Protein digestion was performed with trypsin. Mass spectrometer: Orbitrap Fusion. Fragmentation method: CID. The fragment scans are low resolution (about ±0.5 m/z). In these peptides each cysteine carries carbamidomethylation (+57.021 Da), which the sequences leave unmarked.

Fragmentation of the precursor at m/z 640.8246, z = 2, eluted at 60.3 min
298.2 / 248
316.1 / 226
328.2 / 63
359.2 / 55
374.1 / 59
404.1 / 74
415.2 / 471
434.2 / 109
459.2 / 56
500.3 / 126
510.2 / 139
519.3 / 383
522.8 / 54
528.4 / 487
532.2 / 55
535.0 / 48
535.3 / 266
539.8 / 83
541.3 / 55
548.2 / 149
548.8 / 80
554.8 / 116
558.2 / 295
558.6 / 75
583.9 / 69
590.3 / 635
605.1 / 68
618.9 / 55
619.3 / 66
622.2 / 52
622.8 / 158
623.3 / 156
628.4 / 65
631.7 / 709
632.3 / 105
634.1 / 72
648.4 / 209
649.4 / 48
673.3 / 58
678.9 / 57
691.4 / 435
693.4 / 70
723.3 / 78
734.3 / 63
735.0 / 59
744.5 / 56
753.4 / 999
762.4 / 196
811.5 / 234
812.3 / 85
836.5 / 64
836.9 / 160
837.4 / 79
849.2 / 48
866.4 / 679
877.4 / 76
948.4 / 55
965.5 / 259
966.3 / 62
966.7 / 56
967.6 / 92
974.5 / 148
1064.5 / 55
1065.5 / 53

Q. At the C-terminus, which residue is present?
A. Arginine, R.

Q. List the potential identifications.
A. DTVVLYADTQR [0.99]

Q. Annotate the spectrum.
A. 298.2 b_3-H2O+; 316.1 b_3+; 415.2 b_4+; 500.3 a_5+; 519.3 y_4+; 528.4 b_5+; 590.3 y_5+; 631.7 parent-H2O++; 691.4 b_6+; 744.5 b_7-H2O+; 753.4 y_6+; 762.4 b_7+; 866.4 y_7+; 877.4 b_8+; 948.4 y_8-NH3+; 965.5 y_8+; 966.3 y_8+ isotope; 1064.5 y_9+

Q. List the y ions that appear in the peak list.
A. y4, y5, y6, y7, y8 and y9.

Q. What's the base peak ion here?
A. Peak at m/z 753.4, assigned y_6+: the last 6 residues (YADTQR), charge 1+.